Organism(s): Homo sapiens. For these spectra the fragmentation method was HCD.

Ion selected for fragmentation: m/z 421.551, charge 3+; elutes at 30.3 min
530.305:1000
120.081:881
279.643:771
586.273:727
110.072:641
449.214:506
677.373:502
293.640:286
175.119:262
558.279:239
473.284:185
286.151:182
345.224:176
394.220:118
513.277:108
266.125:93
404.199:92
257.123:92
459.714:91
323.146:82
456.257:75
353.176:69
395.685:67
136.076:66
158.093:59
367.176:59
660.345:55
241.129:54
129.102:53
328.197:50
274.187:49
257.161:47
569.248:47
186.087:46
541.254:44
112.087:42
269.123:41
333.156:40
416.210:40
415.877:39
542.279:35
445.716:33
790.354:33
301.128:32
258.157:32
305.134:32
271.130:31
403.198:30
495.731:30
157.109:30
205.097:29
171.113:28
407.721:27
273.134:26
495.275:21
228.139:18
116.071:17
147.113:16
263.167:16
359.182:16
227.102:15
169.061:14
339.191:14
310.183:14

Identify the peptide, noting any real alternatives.
REYHFGQAVR (0.99)

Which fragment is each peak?
ion	m/z
immonium H	110.072
immonium R-NH3	112.087
immonium F	120.081
immonium Y	136.076
y1-H2O	157.109
y1-NH3	158.093
internal-AV	171.113
y1	175.119
internal-GQ	186.087
internal-FG	205.097
internal-GQA	257.123
y2-NH3	257.161
a2	258.157
b2-NH3	269.123
internal-YH-CO	273.134
y2	274.187
b2	286.151
b4++	293.640
internal-YH	301.128
y3-NH3	328.197
internal-FGQ	333.156
y6++	339.191
y3	345.224
b5++	367.176
b6++	395.685
y7++	407.721
p-NH3+++	415.877
p-NH3+++ M+1	416.210
b3	449.214
y4-NH3	456.257
b7++	459.714
y4	473.284
y5-NH3	513.277
y5	530.305
a4	558.279
b4-NH3	569.248
b4	586.273
y6-NH3	660.345
y6	677.373